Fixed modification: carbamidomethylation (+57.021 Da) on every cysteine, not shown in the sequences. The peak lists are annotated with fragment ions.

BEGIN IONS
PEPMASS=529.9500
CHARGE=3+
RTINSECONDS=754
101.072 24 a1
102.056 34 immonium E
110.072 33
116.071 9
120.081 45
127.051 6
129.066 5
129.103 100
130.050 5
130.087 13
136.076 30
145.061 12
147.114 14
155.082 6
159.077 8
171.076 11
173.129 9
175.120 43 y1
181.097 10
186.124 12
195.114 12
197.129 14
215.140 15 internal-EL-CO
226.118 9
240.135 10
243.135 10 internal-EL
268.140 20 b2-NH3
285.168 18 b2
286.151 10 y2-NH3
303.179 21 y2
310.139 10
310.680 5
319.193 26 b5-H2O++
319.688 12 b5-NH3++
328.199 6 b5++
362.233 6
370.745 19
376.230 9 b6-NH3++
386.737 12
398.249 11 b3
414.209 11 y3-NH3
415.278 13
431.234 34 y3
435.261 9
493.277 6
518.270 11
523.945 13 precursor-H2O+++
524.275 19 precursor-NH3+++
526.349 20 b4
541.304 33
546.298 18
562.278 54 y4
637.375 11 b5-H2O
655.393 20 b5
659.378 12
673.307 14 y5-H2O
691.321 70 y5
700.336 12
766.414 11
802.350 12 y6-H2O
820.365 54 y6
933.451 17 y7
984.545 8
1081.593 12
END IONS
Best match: QRIKELEEMQQR, 99%
Modifications: none | Chemical formula: C65H114N22O22S | Calculated monoisotopic mass: 1586.8199 Da | Precursor error: +5.2 ppm | Cleavages seen: 10 of 11 | From protein: Differentially expressed in FDCP 6 homolog (DEF6, Q9H4E7) | Location: 426-437 | Organism: Homo sapiens | Measured neutral mass: 1586.828 Da

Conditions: Sample species: Homo sapiens. Experimental condition: material: peripheral blood mononuclear cells; treatment: inflammatory stimulation plus dexamethasone; extract: nuclear proteins; method: Q Exactive LC-MS/MS. enzyme=trypsin. These are HCD spectra.